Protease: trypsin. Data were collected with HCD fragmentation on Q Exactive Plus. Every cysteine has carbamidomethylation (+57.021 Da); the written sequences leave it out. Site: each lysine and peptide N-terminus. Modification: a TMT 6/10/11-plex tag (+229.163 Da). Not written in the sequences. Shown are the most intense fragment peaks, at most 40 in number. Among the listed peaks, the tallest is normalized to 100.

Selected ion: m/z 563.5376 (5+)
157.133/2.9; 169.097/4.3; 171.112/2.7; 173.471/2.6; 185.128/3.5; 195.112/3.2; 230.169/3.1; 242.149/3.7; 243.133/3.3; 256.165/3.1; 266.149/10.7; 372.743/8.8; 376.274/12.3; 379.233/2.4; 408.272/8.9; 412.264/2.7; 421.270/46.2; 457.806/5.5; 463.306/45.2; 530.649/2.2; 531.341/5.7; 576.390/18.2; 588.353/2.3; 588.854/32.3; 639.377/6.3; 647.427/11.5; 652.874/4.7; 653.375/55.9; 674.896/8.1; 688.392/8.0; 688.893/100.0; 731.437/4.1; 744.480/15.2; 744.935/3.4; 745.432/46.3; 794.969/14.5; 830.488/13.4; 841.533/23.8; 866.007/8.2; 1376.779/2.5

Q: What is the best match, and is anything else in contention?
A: LKDVFDEAIVAALEPPALSK
Reliability: very high
Other possibilities: none

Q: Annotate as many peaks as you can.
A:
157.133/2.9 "internal AI-CO"; 169.097/4.3 "internal PA"; 171.112/2.7 "internal VA"; 173.471/2.6 "?"; 185.128/3.5 "internal AI"; 195.112/3.2 "internal PP"; 230.169/3.1 "cleaved tag"; 242.149/3.7 "internal VAA"; 243.133/3.3 "internal LE"; 256.165/3.1 "internal AAL"; 266.149/10.7 "internal PPA"; 372.743/8.8 "y5++"; 376.274/12.3 "y1"; 379.233/2.4 "internal PPAL"; 408.272/8.9 "b3++"; 412.264/2.7 "y6-H2O++"; 421.270/46.2 "y6++"; 457.806/5.5 "b4++"; 463.306/45.2 "y2"; 530.649/2.2 "?"; 531.341/5.7 "b5++"; 576.390/18.2 "y3"; 588.353/2.3 "?"; 588.854/32.3 "b6++"; 639.377/6.3 "?"; 647.427/11.5 "y4"; 652.874/4.7 "?"; 653.375/55.9 "b7++"; 674.896/8.1 "?"; 688.392/8.0 "?"; 688.893/100.0 "b8++"; 731.437/4.1 "?"; 744.480/15.2 "y5"; 744.935/3.4 "?"; 745.432/46.3 "b9++"; 794.969/14.5 "b10++"; 830.488/13.4 "b11++"; 841.533/23.8 "y6"; 866.007/8.2 "b12++"; 1376.779/2.5 "b8"

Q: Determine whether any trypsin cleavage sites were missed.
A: 1 (after K2).

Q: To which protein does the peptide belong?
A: Cell division control protein 42-like protein (CTHT_0069960, G0SHG7, Chaetomium thermophilum), residues 302 to 321.

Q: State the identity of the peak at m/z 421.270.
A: That's y6++ at m/z 421.270, in other words the last 6 residues (PPALSK), charge 2+.

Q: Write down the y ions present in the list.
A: y1, y2, y3, y4, y5 and y6.